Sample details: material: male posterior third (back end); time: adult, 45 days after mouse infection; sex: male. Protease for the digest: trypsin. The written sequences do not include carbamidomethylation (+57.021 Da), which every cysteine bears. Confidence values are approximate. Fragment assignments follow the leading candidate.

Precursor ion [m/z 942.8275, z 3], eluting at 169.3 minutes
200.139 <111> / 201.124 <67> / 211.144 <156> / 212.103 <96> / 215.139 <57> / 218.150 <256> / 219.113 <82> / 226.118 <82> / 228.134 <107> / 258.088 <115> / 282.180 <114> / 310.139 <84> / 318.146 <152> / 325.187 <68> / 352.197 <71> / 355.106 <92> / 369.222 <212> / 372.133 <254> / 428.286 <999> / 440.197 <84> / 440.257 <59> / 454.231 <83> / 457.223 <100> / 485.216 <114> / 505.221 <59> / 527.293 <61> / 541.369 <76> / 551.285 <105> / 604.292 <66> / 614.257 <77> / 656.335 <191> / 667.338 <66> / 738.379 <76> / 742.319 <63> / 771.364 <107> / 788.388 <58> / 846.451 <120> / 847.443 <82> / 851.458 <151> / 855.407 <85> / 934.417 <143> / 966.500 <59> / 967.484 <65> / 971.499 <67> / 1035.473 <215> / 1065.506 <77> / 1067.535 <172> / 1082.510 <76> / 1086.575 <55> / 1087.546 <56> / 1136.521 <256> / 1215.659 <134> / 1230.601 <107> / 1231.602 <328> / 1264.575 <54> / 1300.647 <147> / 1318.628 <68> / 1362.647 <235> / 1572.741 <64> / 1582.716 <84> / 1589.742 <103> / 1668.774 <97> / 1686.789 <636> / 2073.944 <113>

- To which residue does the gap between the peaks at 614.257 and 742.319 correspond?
  Difference 128.062, in line with glutamine (Q) (residue mass 128.059).

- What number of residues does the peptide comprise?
  25 amino acid residues.

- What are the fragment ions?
  218.150  y(2)+ +AK
428.286  y(4)+ +PL
541.369  y(5)+ +I
1215.659  y(11)+
258.088  b(2)+ +CP
372.133  b(3)+ +N
485.216  b(4)+ +I
614.257  b(5)+ +E
742.319  b(6)+ +Q
855.407  b(7)+ +L
1082.510  b(9)+ +NL
2073.944  b(18)+
200.139  y(2)-H2O+
201.124  y(2)-NH3+
355.106  b(3)-NH3+
1065.506  b(9)-NH3+
457.223  a(4)+
282.180  PLA internal
325.187  PNI internal
454.231  PNIE internal

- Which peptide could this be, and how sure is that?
  CPNIEQLNLSSNKIESMDVLIPLAK 0.99

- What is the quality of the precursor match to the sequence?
  The m/z should be 942.8295 in theory, so the error is -2.1 ppm.

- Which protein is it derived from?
  Acidic leucine-rich nuclear phosphoprotein 32-related protein (SMV0119, Q86QS6), residues 84 to 108; number of other genes with the same peptide: 3.

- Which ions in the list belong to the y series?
  y2, y4, y5 and y11.